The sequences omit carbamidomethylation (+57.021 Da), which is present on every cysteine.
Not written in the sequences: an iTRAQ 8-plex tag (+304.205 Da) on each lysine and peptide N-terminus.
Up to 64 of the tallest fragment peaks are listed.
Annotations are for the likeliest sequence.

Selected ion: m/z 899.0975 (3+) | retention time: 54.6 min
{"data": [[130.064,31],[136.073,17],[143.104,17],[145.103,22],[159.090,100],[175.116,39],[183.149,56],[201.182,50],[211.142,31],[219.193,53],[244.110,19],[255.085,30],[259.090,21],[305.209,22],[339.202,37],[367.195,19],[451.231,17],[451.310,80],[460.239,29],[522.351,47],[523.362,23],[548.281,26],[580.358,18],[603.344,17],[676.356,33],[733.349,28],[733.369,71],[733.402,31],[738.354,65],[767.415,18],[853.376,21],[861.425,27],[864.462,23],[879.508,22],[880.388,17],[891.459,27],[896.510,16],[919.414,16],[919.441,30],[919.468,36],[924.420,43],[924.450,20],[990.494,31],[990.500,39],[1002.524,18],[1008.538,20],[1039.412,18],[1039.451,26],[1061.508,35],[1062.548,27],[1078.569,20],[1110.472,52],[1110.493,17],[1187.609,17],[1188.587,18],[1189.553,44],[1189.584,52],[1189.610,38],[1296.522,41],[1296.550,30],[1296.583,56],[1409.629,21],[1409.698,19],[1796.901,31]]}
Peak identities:
m/z 159.090: imm(W)
m/z 733.369: b5
m/z 738.354: y5
m/z 1189.584: b9
m/z 924.420: y7
m/z 175.116: y1
m/z 339.202: internal QPI
m/z 919.468: b6
m/z 676.356: b4
m/z 990.494: b7
m/z 1296.550: y10
m/z 891.459: a6
m/z 1039.451: y8
m/z 1409.629: y11
m/z 853.376: y6
m/z 1110.493: y9
m/z 451.231: y3
ID: GGEQGWAAQPIWADADTWFER
Certainty: confident
Alternative assignments: none in contention
Mods: only the fixed ones
Chemical formula: C116[13C]7H171N32[15N]O36
Precursor error: -2.3 ppm
Share of listed intensity explained: 33%
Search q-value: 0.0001
Neutral mass: 2694.271 Da
Order taken from the database: G1-Q4, A8-Q9, T17-W18, F19-E20

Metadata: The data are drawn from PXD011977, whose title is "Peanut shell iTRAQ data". The sample material stems from Arachis hypogaea. Recorded for this sample: run type: fraction series; material: shell; extract: high-pH reversed-phase peptide fraction; itraq channels: mixed treatment conditions. Protease used: trypsin. Acquisition instrument: TripleTOF 5600.